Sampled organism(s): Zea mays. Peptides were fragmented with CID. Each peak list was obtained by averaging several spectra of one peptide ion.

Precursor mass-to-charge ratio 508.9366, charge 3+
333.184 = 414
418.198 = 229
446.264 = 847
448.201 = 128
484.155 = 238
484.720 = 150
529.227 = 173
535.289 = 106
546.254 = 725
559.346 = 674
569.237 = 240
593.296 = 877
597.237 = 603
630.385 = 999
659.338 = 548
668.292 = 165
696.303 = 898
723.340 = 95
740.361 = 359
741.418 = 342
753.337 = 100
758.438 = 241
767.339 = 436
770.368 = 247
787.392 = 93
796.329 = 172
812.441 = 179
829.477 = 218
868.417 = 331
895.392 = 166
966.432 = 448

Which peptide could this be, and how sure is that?
1. AC(+57.02)HDLVAQAILASR	0.99

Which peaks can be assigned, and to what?
y_6 630.385
b_6 696.303
y_4 446.264
y_5 559.346
b_5 597.237
b_9 966.432
b_7 767.339
y_3 333.184
y_7-NH3 741.418
y_7 758.438
a_5 569.237
b_4 484.155
y_8 829.477
y_8-NH3 812.441
b_8 895.392
b_8++ 448.201

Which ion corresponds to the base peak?
Assignment for m/z 630.385: y_6, i.e. the last 6 residues (AILASR), charge 1+.

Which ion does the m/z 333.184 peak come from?
For m/z 333.184, the assignment is y_3: the last 3 residues (ASR), charge 1+.

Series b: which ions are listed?
b4, b5, b6, b7, b8 and b9.

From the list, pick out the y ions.
y3, y4, y5, y6, y7 and y8.